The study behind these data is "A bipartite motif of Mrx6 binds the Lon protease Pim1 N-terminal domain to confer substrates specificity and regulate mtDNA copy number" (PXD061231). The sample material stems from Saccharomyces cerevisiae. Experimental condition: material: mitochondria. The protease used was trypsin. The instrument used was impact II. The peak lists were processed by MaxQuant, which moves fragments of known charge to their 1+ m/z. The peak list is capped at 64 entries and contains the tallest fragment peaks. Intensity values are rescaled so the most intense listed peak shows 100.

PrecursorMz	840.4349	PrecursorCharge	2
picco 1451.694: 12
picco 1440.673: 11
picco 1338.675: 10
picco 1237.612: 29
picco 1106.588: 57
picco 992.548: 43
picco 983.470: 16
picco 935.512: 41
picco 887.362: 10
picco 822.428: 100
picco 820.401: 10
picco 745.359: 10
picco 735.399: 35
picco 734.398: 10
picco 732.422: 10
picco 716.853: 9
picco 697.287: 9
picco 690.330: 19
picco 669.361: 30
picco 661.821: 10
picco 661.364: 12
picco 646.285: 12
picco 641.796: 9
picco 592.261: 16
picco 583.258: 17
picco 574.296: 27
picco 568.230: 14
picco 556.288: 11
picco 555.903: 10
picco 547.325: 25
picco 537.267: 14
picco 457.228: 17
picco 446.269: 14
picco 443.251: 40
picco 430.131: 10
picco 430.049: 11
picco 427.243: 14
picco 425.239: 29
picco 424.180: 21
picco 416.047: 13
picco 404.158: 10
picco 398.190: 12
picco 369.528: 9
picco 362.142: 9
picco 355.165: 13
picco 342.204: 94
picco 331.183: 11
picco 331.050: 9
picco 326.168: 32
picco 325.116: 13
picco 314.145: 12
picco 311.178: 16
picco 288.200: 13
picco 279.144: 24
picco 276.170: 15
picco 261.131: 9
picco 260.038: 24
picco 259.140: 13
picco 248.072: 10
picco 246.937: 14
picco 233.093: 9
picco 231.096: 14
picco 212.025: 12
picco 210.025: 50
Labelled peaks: 276.170: y2, 446.269: y4, 547.325: y5, 735.399: y7, 822.428: y8, 935.512: y9, 992.548: y10, 1106.588: y11, 1237.612: y12, 1338.675: y13, 342.204: b3, 443.251: b4, 574.296: b5, 745.359: b7, 259.140: y2-NH3, 425.239: b4-H2O, 556.288: b5-H2O, 231.096: int(ET), 362.142: int(ETM)
Top hit: VIETMNGLSSTTAVTR - 99%
PTMs: none
Explained intensity: 49%
Bond coverage: 10 of 15
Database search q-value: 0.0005
Protein match: Protein MNE1 (MNE1, P24720)
Residues: 316-331
Protein's organism: Saccharomyces cerevisiae
Precursor neutral mass: 1678.855 Da